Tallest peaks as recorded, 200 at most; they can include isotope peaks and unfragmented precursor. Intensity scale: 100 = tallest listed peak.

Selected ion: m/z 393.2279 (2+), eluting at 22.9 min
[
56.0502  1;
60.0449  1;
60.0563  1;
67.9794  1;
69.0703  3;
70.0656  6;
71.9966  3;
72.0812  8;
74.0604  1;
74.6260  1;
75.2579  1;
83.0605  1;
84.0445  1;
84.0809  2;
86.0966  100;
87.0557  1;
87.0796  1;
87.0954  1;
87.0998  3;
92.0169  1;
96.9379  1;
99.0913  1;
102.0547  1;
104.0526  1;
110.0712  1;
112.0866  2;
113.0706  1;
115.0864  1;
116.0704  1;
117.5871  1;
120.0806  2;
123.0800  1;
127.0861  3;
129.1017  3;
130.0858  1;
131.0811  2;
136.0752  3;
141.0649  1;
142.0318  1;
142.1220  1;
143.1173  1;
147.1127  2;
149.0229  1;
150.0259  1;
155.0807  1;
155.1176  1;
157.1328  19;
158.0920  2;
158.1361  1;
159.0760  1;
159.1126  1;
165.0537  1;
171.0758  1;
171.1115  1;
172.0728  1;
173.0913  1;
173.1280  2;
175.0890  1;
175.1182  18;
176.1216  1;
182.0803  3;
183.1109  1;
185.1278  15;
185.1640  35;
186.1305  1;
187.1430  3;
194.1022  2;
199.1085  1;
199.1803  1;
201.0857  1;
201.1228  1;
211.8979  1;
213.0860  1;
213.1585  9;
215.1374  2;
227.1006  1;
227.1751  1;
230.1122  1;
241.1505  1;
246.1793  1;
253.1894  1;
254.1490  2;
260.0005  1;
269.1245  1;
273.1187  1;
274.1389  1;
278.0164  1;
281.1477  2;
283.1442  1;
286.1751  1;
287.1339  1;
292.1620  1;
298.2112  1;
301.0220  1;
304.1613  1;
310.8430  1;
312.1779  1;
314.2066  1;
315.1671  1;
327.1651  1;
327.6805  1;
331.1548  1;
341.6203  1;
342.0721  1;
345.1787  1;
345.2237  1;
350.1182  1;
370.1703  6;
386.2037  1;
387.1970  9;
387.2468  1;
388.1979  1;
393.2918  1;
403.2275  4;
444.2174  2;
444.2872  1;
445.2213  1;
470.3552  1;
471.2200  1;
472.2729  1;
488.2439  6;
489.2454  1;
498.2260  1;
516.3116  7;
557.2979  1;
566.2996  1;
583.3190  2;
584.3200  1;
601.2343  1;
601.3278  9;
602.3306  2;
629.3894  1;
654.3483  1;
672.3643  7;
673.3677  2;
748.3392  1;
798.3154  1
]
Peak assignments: 175.1182 is y1 | 387.1970 is y3 | 488.2439 is y4 | 601.3278 is y5 | 672.3643 is y6 | 185.1278 is b2 | 298.2112 is b3 | 158.0920 is y1-NH3 | 273.1187 is y2-NH3 | 370.1703 is y3-NH3 | 471.2200 is y4-NH3 | 583.3190 is y5-H2O | 292.1620 is y5-H2O^2 | 654.3483 is y6-H2O | 327.6805 is y6-H2O^2 | 157.1328 is a2 | 171.1115 is int TP-CO | 187.1430 is int LT-CO | 199.1085 is int TP | 213.0860 is int PD | 215.1374 is int LT | 286.1751 is int ALT | 70.0656 is Imm-P | 74.0604 is Imm-T | 86.0966 is Imm-L/I | 112.0866 is Imm-R-NH3 | 158.1361 is a2 M+1 | 176.1216 is y1 M+1 | 186.1305 is b2 M+1 | 388.1979 is y3 M+1 | 489.2454 is y4 M+1 | 584.3200 is y5-H2O M+1 | 602.3306 is y5 M+1 | 673.3677 is y6 M+1
First choice: IALTPDR (confidence 0.99)
Theoretical neutral mass: 784.4443 Da | Precursor mass error: -3.9 ppm | Bonds covered: 5 of 6 | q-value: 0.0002 | Protein's organism: Nitrospira moscoviensis

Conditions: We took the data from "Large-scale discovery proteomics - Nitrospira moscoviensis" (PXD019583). The sample analysed here came from Nitrospira moscoviensis. Digestion was done with trypsin. Acquired on Q Exactive.